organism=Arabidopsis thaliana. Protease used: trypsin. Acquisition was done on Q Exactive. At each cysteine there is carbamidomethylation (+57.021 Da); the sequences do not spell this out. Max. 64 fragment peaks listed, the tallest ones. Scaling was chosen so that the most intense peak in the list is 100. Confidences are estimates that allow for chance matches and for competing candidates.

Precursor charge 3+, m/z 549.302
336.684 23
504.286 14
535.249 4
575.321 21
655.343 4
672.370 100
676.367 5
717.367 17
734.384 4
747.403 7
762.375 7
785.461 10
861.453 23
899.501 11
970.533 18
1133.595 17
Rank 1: LVGDKYANLPASEIR [0.99]
Elemental formula: C73H120N20O23
Monoisotopic mass: 1644.8835 Da
Backbone bonds with an ion: 8 of 14
Protein match: Fatty-acid-binding protein 1 (FAP1, Q9M1X2)
Residues: 130-144
Neutral mass: 1644.884 Da
Order not fixed by the main ion series: L1-V2, G3-K5, S12-R15
Fragment ions:
y4	504.286
y5	575.321
y6	672.370
y6^2	336.684
y7	785.461
y8	899.501
y9	970.533
y10	1133.595
y13^2	717.367
b6	676.367
b7	747.403
b8	861.453
y6-NH3	655.343